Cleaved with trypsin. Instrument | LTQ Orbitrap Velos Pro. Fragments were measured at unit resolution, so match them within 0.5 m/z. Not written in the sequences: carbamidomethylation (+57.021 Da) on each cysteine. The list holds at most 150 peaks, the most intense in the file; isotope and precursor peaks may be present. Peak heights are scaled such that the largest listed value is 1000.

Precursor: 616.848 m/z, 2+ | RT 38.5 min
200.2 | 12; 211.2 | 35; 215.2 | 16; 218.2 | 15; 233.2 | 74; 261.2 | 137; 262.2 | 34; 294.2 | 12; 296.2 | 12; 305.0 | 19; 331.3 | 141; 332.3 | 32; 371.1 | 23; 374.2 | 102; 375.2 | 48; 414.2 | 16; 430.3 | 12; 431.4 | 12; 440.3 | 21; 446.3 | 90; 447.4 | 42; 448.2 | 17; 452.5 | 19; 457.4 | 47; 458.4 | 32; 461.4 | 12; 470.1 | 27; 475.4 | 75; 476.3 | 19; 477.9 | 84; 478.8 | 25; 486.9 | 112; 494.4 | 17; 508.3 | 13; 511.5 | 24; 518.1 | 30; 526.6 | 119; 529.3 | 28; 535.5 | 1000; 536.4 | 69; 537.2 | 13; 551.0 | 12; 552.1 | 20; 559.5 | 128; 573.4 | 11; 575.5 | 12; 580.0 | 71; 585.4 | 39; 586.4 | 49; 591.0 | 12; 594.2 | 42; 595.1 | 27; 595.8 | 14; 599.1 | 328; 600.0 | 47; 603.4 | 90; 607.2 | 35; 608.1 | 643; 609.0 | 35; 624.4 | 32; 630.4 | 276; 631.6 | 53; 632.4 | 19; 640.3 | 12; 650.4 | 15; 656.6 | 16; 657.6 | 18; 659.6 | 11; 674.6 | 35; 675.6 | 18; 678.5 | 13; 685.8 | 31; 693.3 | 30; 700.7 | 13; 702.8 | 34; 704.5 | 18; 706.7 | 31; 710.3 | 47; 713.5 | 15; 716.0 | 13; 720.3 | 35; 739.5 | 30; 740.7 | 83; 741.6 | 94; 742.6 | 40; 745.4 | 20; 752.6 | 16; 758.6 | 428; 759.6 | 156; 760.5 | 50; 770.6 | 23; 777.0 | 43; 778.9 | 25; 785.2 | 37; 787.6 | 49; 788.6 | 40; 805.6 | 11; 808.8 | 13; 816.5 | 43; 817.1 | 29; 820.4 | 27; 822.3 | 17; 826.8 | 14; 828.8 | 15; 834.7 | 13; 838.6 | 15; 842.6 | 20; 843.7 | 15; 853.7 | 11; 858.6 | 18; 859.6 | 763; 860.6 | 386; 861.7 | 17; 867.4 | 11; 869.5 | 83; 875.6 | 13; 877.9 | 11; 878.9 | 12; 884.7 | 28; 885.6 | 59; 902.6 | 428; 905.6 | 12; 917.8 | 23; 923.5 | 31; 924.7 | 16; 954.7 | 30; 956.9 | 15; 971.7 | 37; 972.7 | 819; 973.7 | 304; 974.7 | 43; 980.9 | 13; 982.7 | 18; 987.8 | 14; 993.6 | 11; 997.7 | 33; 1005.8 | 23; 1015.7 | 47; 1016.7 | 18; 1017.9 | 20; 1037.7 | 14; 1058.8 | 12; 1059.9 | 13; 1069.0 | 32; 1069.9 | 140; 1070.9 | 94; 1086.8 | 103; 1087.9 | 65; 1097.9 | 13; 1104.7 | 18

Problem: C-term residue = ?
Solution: Lysine (K).

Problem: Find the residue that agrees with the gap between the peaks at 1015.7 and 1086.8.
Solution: The two peaks differ by 71.1; this matches alanine (A), residue mass 71.0.

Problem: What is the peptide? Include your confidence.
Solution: YPLTQALDLAK - confident, 99%

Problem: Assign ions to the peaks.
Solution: 233.2 (a2), 261.2 (b2), 331.3 (y3), 374.2 (b3), 446.3 (y4), 457.4 (b4-H2O), 475.4 (b4), 476.3 (b4 iso1), 477.9 (y9-H2O^2), 486.9 (y9^2), 526.6 (y10-H2O^2), 535.5 (y10^2), 559.5 (y5), 585.4 (b5-H2O), 586.4 (b5-NH3), 603.4 (b5), 608.1 (p-H2O^2), 630.4 (y6), 631.6 (y6 iso1), 674.6 (b6), 675.6 (b6 iso1), 741.6 (y7-NH3), 742.6 (y7-NH3 iso1), 758.6 (y7), 759.6 (y7 iso1), 770.6 (b7-NH3), 787.6 (b7), 859.6 (y8), 860.6 (y8 iso1), 884.7 (b8-H2O), 885.6 (b8-NH3), 902.6 (b8), 954.7 (y9-H2O), 972.7 (y9), 973.7 (y9 iso1), 997.7 (b9-H2O), 1015.7 (b9), 1016.7 (b9 iso1), 1069.9 (y10), 1070.9 (y10 iso1), 1086.8 (b10), 1087.9 (b10 iso1)

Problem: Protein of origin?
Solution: Large ribosomal subunit protein uL1 (rplA, Q6MRY7, Mycoplasma mycoides), residues 21 to 31.